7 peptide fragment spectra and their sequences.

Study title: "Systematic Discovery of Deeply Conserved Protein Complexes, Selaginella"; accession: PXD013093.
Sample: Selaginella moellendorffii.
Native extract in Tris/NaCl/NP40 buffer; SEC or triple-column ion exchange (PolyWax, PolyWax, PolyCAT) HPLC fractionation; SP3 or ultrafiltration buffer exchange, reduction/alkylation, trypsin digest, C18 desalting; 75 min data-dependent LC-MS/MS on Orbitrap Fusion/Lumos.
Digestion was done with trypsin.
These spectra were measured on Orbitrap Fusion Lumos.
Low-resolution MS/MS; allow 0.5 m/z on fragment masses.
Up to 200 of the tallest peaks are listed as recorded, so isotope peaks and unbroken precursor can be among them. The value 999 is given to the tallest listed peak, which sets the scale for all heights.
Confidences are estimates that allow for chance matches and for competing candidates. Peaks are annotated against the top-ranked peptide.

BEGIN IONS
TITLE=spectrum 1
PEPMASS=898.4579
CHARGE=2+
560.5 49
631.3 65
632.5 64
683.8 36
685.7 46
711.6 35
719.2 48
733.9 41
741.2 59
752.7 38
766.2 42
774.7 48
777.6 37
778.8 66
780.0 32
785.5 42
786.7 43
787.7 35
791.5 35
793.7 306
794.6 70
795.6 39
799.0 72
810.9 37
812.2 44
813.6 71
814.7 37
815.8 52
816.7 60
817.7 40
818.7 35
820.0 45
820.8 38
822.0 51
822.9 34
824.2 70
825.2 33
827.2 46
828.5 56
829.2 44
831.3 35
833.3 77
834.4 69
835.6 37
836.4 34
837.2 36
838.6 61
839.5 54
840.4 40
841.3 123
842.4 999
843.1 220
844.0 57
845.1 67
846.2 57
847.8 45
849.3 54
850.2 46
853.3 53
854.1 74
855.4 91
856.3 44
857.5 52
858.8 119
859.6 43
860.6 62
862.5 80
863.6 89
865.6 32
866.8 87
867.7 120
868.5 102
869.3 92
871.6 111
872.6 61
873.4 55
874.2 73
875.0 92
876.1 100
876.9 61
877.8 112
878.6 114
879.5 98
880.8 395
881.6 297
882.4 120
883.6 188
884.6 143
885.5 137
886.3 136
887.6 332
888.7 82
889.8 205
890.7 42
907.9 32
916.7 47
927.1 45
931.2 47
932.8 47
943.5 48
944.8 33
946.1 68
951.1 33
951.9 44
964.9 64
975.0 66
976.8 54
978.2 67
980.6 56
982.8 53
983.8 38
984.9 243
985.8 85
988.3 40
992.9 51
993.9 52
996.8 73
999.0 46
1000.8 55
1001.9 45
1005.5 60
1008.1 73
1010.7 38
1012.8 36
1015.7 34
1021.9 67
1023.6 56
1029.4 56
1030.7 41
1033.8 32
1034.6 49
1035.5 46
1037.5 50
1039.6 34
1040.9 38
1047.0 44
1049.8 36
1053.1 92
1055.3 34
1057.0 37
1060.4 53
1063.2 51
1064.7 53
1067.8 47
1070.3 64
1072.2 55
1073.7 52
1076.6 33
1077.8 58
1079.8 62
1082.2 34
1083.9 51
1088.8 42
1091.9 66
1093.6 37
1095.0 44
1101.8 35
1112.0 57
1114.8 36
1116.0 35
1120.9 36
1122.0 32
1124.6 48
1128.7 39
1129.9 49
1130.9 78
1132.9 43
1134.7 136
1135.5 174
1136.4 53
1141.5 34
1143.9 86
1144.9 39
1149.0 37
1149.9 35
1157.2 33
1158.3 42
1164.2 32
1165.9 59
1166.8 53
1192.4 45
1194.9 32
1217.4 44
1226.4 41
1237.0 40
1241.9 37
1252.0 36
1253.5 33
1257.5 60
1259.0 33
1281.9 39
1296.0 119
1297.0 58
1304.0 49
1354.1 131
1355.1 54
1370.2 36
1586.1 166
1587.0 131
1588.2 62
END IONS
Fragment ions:
631.3	y6
793.7	y15++
842.4	y16++
853.3	b8
889.8	p-H2O++
943.5	y9
Best candidate: IPPGSSQWQAIANEAAR, probability 90%
Calculated monoisotopic mass: 1794.9013 Da
Precursor mass error: -0.0 ppm
Explained intensity: 12%
Bonds covered: 4 of 16
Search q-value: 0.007

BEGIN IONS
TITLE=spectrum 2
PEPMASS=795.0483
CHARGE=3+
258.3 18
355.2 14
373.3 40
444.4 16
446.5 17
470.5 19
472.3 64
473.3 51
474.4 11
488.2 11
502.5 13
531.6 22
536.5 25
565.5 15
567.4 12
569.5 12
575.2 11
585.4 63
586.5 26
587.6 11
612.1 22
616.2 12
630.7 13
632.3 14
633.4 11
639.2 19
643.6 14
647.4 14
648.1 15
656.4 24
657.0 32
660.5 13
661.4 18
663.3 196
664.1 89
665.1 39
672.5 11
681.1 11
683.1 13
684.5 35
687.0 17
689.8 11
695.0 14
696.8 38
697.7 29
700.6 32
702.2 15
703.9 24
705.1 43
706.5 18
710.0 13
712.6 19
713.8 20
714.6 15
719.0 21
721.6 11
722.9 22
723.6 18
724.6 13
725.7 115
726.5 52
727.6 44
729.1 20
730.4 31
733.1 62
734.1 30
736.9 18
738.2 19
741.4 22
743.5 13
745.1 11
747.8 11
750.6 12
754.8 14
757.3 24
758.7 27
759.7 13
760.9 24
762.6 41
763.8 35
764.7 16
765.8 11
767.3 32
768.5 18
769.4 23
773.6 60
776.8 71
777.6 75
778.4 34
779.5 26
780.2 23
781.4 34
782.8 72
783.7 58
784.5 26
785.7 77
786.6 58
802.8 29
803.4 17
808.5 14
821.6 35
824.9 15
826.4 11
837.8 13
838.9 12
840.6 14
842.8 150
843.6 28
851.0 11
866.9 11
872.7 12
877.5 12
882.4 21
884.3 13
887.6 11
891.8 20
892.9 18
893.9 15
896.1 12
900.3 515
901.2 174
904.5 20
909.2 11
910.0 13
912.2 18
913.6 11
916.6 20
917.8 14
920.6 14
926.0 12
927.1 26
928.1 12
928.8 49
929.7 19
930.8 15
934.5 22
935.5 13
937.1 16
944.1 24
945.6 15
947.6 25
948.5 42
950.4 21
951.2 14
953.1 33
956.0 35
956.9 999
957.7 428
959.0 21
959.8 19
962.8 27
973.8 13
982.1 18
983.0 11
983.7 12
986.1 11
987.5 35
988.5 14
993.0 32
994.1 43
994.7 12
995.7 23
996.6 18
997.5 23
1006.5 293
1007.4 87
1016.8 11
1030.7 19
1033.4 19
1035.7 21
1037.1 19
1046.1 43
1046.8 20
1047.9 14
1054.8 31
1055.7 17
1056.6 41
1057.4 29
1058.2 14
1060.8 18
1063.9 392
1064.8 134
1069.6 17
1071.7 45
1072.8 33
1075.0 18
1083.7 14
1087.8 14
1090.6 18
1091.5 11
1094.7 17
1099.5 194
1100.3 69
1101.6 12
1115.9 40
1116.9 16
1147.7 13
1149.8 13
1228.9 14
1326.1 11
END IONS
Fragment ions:
373.3	b4
472.3	b5
585.4	b6
586.5	b6 isotope
725.7	y13++
842.8	y15++ or b16-H2O++
900.3	y16++
934.5	b9
935.5	b9 isotope
956.9	y17++
1006.5	y18++
1063.9	y19++
Best candidate: DAADVLDSFGVAYEM(ox)TIVSAHR, probability 90%
Calculated monoisotopic mass: 2382.1162 Da
Precursor mass error: +2.9 ppm
Explained intensity: 33%
Bonds covered: 5 of 21
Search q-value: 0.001

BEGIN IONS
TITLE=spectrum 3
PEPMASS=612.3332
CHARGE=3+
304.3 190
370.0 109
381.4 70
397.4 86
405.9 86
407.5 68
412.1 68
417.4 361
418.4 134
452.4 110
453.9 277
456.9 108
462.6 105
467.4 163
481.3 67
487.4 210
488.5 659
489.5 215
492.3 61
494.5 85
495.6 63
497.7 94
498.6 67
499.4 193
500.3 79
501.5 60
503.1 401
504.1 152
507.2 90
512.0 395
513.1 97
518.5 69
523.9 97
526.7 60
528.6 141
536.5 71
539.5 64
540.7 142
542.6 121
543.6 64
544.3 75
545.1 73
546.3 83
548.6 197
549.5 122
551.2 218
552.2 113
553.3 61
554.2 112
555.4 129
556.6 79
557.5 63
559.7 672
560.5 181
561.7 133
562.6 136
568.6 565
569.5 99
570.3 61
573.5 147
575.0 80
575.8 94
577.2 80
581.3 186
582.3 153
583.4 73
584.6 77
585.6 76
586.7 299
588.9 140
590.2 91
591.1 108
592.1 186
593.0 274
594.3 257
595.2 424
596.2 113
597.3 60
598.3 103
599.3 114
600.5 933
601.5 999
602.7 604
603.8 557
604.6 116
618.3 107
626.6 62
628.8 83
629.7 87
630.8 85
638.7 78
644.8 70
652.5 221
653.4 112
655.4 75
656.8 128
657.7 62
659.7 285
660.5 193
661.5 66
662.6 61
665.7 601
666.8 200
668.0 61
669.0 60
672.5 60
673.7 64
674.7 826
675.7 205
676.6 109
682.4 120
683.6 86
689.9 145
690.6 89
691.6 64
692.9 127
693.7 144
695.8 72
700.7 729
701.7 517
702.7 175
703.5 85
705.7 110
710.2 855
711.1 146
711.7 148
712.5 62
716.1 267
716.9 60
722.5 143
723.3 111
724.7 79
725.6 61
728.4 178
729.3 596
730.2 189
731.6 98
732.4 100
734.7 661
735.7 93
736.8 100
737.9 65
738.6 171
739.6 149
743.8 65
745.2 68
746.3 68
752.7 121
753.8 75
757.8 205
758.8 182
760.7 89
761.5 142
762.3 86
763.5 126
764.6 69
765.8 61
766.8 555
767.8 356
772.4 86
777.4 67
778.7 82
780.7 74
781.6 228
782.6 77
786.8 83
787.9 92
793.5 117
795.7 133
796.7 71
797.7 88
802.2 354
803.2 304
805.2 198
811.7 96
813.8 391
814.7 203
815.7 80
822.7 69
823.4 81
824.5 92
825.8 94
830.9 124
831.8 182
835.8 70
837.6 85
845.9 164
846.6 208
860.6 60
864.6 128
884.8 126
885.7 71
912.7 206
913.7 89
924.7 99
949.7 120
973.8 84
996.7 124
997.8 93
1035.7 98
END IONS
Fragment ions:
304.3	y2
381.4	b4
417.4	y3
418.4	y3 isotope
488.5	y4
489.5	y4 isotope
507.2	y9++
512.0	b11++
568.6	b12++
601.5	y5
665.7	b7 or b14-H2O++
674.7	b14++
700.7	y6
710.2	b15++
722.5	b8
766.8	b16++
813.8	y7
814.7	y7 isotope
884.8	y8
885.7	y8 isotope
Best candidate: AHGDGNLGTQALVLALER, probability 99%
Calculated monoisotopic mass: 1833.9697 Da
Precursor mass error: +4.4 ppm
Explained intensity: 24%
Bonds covered: 10 of 17
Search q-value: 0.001

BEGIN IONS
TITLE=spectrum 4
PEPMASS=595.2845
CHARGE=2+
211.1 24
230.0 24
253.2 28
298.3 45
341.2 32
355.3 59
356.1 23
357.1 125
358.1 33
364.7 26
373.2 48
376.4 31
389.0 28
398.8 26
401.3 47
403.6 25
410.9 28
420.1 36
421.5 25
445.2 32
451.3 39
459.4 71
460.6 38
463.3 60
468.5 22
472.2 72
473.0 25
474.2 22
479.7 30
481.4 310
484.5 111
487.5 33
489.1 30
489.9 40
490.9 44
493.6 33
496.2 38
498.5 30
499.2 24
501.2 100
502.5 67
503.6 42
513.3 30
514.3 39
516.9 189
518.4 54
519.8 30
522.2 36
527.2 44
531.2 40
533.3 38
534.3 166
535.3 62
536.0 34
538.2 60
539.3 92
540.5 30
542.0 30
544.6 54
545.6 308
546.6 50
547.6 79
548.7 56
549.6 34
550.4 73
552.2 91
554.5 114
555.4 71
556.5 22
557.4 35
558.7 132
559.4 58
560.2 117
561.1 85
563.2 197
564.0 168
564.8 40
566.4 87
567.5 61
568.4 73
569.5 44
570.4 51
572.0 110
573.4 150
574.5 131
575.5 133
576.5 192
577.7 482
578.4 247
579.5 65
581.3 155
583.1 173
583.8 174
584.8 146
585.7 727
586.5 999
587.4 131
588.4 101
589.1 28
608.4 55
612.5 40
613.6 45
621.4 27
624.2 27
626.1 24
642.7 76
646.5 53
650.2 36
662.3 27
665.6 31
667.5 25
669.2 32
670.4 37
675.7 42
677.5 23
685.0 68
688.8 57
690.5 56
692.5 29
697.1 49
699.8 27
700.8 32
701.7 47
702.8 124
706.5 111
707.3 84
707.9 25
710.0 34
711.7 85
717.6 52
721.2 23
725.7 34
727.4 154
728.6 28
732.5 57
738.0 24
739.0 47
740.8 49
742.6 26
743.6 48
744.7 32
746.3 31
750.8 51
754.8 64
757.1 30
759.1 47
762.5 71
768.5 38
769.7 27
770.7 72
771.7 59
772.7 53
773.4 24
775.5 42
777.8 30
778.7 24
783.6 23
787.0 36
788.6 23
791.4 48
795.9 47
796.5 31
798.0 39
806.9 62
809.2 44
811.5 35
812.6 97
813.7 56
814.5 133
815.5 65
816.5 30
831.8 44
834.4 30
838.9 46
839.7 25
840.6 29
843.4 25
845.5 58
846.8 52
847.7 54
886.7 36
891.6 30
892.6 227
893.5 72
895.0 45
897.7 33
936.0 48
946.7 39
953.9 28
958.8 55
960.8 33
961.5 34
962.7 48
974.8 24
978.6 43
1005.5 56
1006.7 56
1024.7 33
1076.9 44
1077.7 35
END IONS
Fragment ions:
298.3	b3
376.4	y3
463.3	y4
484.5	b4
552.2	y9++
586.5	p-H2O++
612.5	b5
706.5	y6
727.4	b6
728.6	b6 isotope
814.5	b7
815.5	b7 isotope
892.6	y7
893.5	y7 isotope
Best candidate: SPIWQDSNSR, probability 99%
Calculated monoisotopic mass: 1188.5523 Da
Precursor mass error: +1.8 ppm
Explained intensity: 15%
Bonds covered: 6 of 9
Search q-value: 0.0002

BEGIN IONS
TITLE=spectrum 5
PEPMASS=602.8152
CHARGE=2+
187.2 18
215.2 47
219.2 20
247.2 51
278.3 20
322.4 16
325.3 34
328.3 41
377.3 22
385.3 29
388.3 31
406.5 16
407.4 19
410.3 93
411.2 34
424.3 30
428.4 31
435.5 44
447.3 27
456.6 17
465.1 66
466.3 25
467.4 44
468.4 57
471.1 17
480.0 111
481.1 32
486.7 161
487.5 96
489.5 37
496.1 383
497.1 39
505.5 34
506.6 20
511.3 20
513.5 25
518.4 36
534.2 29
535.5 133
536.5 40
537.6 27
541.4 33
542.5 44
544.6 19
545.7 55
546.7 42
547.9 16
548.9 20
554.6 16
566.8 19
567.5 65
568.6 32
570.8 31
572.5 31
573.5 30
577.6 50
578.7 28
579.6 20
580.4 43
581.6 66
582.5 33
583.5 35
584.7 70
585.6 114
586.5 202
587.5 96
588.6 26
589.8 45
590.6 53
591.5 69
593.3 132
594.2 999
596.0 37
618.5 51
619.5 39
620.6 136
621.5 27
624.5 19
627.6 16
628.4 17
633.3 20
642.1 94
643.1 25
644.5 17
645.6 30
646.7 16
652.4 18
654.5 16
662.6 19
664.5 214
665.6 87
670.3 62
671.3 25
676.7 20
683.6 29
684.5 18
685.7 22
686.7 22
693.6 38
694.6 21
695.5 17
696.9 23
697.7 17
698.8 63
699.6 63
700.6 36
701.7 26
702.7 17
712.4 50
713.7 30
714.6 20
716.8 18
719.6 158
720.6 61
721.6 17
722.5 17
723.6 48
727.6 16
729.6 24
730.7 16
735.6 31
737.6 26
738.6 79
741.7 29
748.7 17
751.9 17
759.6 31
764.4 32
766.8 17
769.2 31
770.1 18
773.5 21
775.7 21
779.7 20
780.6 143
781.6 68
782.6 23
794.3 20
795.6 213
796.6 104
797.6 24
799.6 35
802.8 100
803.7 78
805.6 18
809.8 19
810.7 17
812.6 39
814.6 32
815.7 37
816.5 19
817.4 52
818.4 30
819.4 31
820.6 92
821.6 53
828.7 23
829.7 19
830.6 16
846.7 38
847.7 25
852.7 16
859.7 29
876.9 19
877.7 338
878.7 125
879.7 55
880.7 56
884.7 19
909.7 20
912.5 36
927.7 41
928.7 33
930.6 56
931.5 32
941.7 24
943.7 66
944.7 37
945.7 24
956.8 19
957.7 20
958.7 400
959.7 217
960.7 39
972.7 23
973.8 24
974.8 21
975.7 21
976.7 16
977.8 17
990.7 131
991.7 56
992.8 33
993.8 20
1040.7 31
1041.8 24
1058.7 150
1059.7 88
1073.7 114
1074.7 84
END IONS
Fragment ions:
278.3	y2
328.3	b3
385.3	b4
468.4	b5-H2O
487.5	y4-H2O
496.1	y9++
505.5	y4
567.5	b6-H2O
568.6	b6-H2O isotope
585.6	b6
594.2	p-H2O++
620.6	y5
621.5	y5 isotope
719.6	y6
720.6	y6 isotope
820.6	y7
821.6	y7 isotope
828.7	b8
877.7	y8
878.7	y8 isotope
909.7	b9-H2O
927.7	b9
972.7	y9-H2O
990.7	y9
991.7	y9 isotope
1040.7	b10-H2O
1058.7	b10
1059.7	b10 isotope
Best candidate: DVLGTVDQVMK, probability 99%
Calculated monoisotopic mass: 1203.6169 Da
Precursor mass error: -0.9 ppm
Explained intensity: 32%
Bonds covered: 9 of 10
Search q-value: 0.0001

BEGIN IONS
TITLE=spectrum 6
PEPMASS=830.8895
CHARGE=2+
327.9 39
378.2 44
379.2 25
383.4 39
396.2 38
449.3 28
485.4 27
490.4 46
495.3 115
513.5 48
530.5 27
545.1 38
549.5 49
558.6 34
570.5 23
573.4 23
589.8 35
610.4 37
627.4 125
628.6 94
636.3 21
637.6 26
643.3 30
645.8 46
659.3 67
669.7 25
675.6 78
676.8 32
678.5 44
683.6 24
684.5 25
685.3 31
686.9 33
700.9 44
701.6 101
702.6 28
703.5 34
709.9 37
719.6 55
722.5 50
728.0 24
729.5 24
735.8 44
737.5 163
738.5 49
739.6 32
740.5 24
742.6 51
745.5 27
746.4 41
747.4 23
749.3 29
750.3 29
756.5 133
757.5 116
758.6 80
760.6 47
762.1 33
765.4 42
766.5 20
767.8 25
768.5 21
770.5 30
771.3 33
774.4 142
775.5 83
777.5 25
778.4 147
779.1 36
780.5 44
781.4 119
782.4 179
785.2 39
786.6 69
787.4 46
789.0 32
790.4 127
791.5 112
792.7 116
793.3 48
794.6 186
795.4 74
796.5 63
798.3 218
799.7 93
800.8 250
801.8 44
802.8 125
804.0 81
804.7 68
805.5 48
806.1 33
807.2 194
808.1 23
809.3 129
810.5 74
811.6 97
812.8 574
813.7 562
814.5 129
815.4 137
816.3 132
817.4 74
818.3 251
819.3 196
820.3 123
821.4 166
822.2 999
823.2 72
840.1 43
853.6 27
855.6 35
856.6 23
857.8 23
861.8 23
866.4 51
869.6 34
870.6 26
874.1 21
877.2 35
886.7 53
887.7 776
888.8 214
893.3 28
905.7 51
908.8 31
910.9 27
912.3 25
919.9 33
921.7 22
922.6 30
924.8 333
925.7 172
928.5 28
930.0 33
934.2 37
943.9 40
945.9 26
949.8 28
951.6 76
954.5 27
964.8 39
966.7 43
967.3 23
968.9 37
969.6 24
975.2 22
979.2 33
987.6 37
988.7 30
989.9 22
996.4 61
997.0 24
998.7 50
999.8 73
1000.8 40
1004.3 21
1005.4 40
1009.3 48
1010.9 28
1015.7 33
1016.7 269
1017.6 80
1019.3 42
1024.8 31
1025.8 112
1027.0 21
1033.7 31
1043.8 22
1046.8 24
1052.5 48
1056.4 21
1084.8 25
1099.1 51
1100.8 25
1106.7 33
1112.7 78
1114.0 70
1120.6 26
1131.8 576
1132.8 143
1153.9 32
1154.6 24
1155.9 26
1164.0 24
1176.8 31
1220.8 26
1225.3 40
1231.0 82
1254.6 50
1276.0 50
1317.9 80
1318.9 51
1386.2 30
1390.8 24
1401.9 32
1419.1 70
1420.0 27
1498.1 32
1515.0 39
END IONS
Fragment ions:
490.4	y4
530.5	b5
627.4	b6-H2O
675.6	y6
756.5	b7-H2O
774.4	b7
775.5	b7 isotope
790.4	y7
822.2	p-H2O++
887.7	y8
888.8	y8 isotope
1016.7	y9
1017.6	y9 isotope
1131.8	y10
1132.8	y10 isotope
1231.0	y11
Best candidate: QNTSVDEPDNATEIK, probability 99%
Calculated monoisotopic mass: 1659.7588 Da
Precursor mass error: +3.4 ppm
Explained intensity: 26%
Bonds covered: 7 of 14
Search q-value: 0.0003
Protein match: DNA sliding clamp PCNA (SELMODRAFT_233576, D8SBJ8)
Species: Selaginella moellendorffii

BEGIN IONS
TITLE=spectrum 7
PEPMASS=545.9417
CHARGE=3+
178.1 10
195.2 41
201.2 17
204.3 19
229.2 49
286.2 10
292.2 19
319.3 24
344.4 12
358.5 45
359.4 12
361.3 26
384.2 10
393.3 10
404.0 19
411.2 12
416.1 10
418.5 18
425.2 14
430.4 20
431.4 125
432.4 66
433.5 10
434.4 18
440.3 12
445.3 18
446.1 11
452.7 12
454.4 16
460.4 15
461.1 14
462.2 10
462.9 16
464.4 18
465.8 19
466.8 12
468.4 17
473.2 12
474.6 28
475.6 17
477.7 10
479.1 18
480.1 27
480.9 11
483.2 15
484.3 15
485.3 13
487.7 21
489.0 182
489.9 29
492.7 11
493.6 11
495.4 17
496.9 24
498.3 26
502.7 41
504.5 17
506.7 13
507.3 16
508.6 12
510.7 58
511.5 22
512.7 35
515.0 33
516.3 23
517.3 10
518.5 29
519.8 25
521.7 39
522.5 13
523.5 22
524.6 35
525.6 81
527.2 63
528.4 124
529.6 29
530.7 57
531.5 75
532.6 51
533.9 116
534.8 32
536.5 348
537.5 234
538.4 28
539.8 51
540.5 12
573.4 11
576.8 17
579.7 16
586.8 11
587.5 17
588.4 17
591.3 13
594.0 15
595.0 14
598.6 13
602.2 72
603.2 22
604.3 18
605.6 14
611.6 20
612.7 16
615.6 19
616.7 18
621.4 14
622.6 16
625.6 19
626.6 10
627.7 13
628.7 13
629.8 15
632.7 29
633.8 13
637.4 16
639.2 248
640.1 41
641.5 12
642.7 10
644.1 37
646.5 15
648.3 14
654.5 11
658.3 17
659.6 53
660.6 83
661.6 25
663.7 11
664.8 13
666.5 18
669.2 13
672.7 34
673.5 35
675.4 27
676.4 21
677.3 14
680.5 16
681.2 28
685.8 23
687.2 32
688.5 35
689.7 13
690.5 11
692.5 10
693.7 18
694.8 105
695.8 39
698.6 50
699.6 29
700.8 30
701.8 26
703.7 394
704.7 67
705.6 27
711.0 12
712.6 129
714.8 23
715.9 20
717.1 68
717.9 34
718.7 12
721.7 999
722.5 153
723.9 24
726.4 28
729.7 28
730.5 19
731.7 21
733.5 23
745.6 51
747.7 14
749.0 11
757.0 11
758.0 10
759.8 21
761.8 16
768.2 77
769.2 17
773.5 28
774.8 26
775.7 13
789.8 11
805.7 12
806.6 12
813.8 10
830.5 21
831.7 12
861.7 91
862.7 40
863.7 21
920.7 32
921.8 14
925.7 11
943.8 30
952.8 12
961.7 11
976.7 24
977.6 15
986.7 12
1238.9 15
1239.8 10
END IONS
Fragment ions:
195.2	b2
489.0	b9++
525.6	y9++
536.5	b10-H2O++
660.6	y6
661.6	y6 isotope
712.6	y13-H2O++
721.7	y13++
773.5	y7
Best candidate: GHPGTHEFLLLDDGK, probability 99%
Calculated monoisotopic mass: 1634.8053 Da
Precursor mass error: -1.2 ppm
Explained intensity: 25%
Bonds covered: 4 of 14
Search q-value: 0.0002
Protein match: Sedoheptulose-1,7-bisphosphatase, chloroplastic (SELMODRAFT_105333, D8RQS9)
Species: Selaginella moellendorffii